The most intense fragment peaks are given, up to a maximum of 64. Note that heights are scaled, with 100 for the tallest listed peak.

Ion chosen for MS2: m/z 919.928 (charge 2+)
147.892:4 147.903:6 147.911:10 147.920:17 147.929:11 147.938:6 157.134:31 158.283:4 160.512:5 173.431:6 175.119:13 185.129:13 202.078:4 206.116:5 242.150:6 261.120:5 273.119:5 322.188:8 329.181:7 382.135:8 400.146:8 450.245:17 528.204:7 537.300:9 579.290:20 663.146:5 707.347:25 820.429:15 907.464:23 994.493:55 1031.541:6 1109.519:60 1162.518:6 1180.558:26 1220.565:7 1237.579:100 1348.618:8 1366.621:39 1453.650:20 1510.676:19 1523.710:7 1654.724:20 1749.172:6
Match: AIGSGSEGADSSLQEQFR (confidence 0.99)
PTMs: none
Molecular formula: C75H119N23O31
Bonds covered: 16 of 17
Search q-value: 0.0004
Species: Beta vulgaris
Annotation: 175.119 [y1+]; 322.188 [y2+]; 450.245 [y3+]; 579.290 [y4+]; 707.347 [y5+]; 820.429 [y6+]; 907.464 [y7+]; 994.493 [y8+]; 1109.519 [y9+]; 1180.558 [y10+]; 1237.579 [y11+]; 1366.621 [y12+]; 1453.650 [y13+]; 1510.676 [y14+]; 1654.724 [y16+]; 185.129 [b2+]; 242.150 [b3+]; 329.181 [b4+]; 1348.618 [y12-H2O+]; 157.134 [a2+]

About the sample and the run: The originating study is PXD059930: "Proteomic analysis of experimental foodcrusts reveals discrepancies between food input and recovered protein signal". Digestion: trypsin. Acquisition details: instrument Orbitrap Fusion, fragmentation HCD.